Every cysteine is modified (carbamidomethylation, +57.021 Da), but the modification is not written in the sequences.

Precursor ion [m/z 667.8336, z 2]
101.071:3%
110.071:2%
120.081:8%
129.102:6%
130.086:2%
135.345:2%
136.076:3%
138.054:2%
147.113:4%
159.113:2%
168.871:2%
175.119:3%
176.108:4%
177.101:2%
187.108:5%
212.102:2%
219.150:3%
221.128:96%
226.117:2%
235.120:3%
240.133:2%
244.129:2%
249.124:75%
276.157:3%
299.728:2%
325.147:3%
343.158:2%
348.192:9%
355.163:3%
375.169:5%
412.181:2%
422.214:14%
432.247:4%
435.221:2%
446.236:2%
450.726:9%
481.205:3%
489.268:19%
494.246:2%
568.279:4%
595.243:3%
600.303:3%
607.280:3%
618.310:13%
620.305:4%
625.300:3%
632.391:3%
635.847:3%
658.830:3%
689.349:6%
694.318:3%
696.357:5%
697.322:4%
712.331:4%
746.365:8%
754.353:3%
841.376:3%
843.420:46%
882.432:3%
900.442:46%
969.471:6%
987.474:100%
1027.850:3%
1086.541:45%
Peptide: TFVSGPGAEGGVEK - 0.99
Modified residues: none; Calculated mass: 1333.6514 Da; Explained intensity: 85%; Bonds covered: 11 of 13; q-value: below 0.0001; Protein match: Dynein light intermediate chain (TGME49_247600, S8ERU0); Location: 603-616; Organism: Toxoplasma gondii; Order not fixed by the main ion series: T1-F2, G11-V12
Fragment annotation:
120.081 imm F
129.102 y1-H2O
130.086 y1-NH3
147.113 y1
159.113 internal VS-CO
187.108 internal VS
212.102 internal GPG
221.128 a2
226.117 internal PGA
244.129 internal VSG
249.124 b2
276.157 y2
348.192 b3
355.163 internal PGAE
412.181 internal PGAEG
422.214 y9(2+)
432.247 y4
435.221 b4
450.726 y10(2+)
489.268 y5
494.246 y11(2+)
600.303 y6-H2O
618.310 y6
658.830 prec-H2O(2+)
689.349 y7
746.365 y8
843.420 y9
882.432 y10-H2O
900.442 y10
969.471 y11-H2O
987.474 y11
1086.541 y12

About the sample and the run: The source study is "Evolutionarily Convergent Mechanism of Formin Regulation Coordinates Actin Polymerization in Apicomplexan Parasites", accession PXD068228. The material is from Toxoplasma gondii ME49. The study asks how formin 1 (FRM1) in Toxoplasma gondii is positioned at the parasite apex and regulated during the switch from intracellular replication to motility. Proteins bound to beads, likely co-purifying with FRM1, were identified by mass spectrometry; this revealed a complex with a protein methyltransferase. Bead-bound proteins boiled in reducing buffer, partly separated on 12% Bis-Tris gel, Coomassie-stained, excised, reduced, alkylated, trypsin-digested in gel; 2 h C18 nanoLC on Orbitrap Eclipse, data-dependent HCD MS2. Conditions of this sample: strain: ME49; extract: in-gel tryptic digest. Enzyme: trypsin. Acquisition was done on Orbitrap Eclipse.